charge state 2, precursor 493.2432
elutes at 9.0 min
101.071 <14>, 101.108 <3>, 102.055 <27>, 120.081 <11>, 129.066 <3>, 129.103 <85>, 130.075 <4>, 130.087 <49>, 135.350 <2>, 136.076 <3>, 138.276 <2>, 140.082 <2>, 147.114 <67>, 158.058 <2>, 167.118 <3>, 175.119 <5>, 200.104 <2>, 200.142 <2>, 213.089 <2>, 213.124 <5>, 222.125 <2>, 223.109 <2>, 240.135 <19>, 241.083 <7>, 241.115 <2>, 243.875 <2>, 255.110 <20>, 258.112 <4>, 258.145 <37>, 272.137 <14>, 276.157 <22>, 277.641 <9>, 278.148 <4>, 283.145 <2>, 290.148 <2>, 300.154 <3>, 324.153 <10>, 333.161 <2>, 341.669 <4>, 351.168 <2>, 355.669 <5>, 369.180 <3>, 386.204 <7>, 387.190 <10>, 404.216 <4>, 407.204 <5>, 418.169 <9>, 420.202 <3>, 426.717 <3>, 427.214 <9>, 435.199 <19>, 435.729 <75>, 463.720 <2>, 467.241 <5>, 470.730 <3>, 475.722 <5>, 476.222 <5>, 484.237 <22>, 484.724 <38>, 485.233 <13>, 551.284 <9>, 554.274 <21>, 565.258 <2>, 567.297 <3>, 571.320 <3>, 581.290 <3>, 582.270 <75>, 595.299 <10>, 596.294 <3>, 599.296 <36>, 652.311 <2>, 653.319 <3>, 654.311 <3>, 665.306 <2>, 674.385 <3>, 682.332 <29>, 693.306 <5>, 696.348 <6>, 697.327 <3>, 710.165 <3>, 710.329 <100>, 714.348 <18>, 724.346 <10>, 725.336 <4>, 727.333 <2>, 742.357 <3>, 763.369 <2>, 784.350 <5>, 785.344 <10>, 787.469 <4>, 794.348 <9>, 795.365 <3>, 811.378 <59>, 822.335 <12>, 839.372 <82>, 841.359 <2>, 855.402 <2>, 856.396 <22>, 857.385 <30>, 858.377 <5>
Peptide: DRYFQEK
Estimated probability: 0.99
Mods: none | Formula: C44H64N12O14 | Precursor error: +5.4 ppm | Explained intensity: 71% | Backbone bonds with an ion: 6 of 6 | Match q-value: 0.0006 | Source protein: Inosine-5'-monophosphate dehydrogenase (guaB, A0A8S0VY11) | Residues: 399-405
Identified fragments: 710.33: b5, 129.10: y1-H2O, 839.37: b6, 435.73: y6(2+), 582.27: b4, 147.11: y1, 811.38: a6, 130.09: y1-NH3, 258.15: y2-H2O, 682.33: a5, 102.06: E immonium, 276.16: y2, 484.24: parent-H2O(2+), 554.27: a4, 255.11: b2-NH3, 435.20: b3, 714.35: y5, 101.07: Q immonium, 272.14: b2, 120.08: F immonium, 387.19: y3-NH3, 595.30: int. RYFQ, 551.28: y4, 427.21: y6-NH3(2+), 386.20: y3-H2O, 467.24: int. RYF, 407.20: a3, 693.31: b5-NH3, 355.67: b5(2+), 404.22: y3, 258.11: int. QE, 101.11: K immonium, 136.08: Y immonium, 697.33: y5-NH3

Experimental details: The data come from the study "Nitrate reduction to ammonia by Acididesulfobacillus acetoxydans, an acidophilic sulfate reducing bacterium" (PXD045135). Source species: Acididesulfobacillus acetoxydans. Recorded for this sample: strain: DSM 29876; material: cells; medium: anoxic basal medium with glycerol and yeast extract; time: mid-exponential phase; treatment: nitrate as electron acceptor (20 mM nitrate). Enzyme: trypsin. Mass spectrometer: Orbitrap Exploris 480. Fragmentation method: HCD.